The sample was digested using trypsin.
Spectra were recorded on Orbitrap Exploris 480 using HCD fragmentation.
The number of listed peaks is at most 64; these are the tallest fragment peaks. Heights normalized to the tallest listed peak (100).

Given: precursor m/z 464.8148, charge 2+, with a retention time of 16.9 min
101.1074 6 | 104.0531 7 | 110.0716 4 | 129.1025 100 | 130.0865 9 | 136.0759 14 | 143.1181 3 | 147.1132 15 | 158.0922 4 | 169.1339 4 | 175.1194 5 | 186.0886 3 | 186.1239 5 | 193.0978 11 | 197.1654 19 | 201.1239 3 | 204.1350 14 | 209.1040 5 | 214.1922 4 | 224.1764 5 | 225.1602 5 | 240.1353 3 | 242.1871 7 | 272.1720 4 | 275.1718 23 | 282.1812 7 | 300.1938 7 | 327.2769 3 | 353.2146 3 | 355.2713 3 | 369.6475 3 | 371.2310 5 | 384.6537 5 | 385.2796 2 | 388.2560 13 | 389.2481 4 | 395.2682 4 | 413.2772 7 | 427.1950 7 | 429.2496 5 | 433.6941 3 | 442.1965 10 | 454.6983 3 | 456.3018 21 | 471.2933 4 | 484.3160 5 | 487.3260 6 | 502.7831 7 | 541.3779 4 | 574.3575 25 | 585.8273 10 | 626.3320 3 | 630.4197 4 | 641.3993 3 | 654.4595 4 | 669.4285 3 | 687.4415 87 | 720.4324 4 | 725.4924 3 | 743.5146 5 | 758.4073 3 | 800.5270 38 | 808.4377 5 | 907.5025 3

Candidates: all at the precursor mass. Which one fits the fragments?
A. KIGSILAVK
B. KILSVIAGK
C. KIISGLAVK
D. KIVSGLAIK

Candidate B: KILSVIAGK.

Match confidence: 0.99
Assignments:
a1: 101.1074
y1-H2O: 129.1025
y1-NH3: 130.0865
y1: 147.1132
y2-H2O: 186.1239
internal-LS: 201.1239
y2: 204.1350
a2: 214.1922
b2-H2O: 224.1764
b2-NH3: 225.1602
b2: 242.1871
y3: 275.1718
internal-LSV-H2O: 282.1812
internal-LSV: 300.1938
a3: 327.2769
b3: 355.2713
y4-NH3: 371.2310
y4: 388.2560
internal-ILSV: 413.2772
prec-NH3++: 456.3018
y5: 487.3260
b5: 541.3779
y6: 574.3575
b6: 654.4595
y7-H2O: 669.4285
y7: 687.4415
b7: 725.4924
y8: 800.5270